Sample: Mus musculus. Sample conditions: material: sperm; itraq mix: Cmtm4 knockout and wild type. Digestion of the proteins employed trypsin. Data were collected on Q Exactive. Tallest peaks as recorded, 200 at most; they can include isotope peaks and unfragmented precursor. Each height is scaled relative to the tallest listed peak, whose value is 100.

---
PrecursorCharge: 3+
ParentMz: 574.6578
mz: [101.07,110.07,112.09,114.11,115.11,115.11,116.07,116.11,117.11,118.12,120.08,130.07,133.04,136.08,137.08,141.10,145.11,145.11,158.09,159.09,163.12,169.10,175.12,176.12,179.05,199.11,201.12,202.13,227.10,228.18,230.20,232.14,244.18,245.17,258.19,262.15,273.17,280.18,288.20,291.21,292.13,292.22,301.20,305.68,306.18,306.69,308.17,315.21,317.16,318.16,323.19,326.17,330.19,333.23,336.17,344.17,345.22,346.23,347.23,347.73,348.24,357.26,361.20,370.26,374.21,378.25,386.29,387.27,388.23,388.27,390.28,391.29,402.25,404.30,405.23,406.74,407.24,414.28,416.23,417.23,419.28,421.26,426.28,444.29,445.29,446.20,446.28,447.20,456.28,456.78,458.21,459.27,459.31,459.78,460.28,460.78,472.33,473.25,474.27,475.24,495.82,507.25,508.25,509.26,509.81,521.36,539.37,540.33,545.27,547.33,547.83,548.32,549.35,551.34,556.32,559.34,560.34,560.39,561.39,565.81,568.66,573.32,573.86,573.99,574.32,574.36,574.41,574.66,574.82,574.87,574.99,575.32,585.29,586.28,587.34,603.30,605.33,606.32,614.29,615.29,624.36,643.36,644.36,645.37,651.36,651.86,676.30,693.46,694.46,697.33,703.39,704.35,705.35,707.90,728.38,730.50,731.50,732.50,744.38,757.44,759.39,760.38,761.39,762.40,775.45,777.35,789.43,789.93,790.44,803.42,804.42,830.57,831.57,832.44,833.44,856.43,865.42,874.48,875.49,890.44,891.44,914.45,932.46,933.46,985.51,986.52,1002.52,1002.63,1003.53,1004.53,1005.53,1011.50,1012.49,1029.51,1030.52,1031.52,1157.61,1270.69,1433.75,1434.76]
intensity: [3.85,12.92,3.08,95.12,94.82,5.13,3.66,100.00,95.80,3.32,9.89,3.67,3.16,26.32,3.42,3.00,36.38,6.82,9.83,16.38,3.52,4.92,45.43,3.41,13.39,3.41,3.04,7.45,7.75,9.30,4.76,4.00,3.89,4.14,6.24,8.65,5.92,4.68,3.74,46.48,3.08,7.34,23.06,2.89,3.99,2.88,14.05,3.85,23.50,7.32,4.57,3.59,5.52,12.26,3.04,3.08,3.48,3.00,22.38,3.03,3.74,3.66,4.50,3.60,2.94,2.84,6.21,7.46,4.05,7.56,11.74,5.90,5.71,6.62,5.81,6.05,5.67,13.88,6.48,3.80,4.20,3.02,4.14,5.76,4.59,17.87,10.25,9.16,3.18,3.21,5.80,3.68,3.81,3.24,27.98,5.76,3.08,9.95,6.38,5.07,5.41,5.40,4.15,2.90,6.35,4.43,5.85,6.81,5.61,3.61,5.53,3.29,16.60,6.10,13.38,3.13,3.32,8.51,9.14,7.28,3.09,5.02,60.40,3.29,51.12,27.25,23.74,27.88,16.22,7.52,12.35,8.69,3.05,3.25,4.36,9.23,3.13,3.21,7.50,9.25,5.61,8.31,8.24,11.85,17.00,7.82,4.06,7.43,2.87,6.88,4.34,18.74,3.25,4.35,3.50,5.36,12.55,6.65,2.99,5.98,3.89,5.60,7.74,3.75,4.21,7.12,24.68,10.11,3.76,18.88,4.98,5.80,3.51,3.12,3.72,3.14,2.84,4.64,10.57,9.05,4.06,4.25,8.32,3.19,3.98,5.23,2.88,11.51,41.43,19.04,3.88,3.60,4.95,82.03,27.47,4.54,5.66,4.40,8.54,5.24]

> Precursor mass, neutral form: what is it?
A neutral mass of 1720.952 Da follows from (m/z − 1.00728) × 3.

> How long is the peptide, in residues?
Number of residues: 11.

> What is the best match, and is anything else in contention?
[+144.1021]-YLK[+144.1021]PEVTQNWR (near certain, 99%)

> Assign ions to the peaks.
101.07 -> immonium Q; 112.09 -> immonium R-NH3; 114.11 -> reporter; 115.11 -> reporter; 115.11 -> reporter; 116.11 -> reporter; 117.11 -> reporter; 118.12 -> reporter 13C; 136.08 -> immonium Y; 137.08 -> immonium Y 13C; 145.11 -> whole tag; 158.09 -> y1-NH3; 159.09 -> immonium W; 175.12 -> y1; 176.12 -> y1 13C; 280.18 -> a1; 308.17 -> b1; 326.17 -> internal PEV; 344.17 -> y2-NH3; 347.23 -> b3(2+); 347.73 -> b3(2+) 13C; 361.20 -> y2; 421.26 -> b2; 458.21 -> y3-NH3; 460.28 -> b5(2+); 460.78 -> b5(2+) 13C; 475.24 -> y3; 509.81 -> b6(2+); 551.34 -> b7-H2O(2+); 560.34 -> b7(2+); 568.66 -> precursor-H2O(3+); 574.66 -> precursor(3+); 574.99 -> precursor(3+) 13C; 575.32 -> precursor(3+) 13C2; 585.29 -> y4-H2O; 586.28 -> y4-NH3; 603.30 -> y4; 624.36 -> b8(2+); 651.36 -> y9(2+); 651.86 -> y9(2+) 13C; 693.46 -> b3; 694.46 -> b3 13C; 704.35 -> y5; 705.35 -> y5 13C; 707.90 -> y10(2+); 803.42 -> y6; 804.42 -> y6 13C; 914.45 -> y7-H2O; 932.46 -> y7; 933.46 -> y7 13C; 1011.50 -> y8-H2O; 1012.49 -> y8-NH3; 1029.51 -> y8; 1030.52 -> y8 13C; 1031.52 -> y8 13C2

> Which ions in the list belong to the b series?
b1, b2, b3, b5, b6, b7 and b8.

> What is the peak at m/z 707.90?
m/z 707.90: y10(2+), the last 10 residues (LKPEVTQNWR), charge 2+.

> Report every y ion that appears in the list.
y1, y2, y3, y4, y5, y6, y7, y8, y9 and y10.

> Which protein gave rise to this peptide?
Sperm microtubule inner protein 8 (Spmip8, Q6IMH0), residues 164 to 174.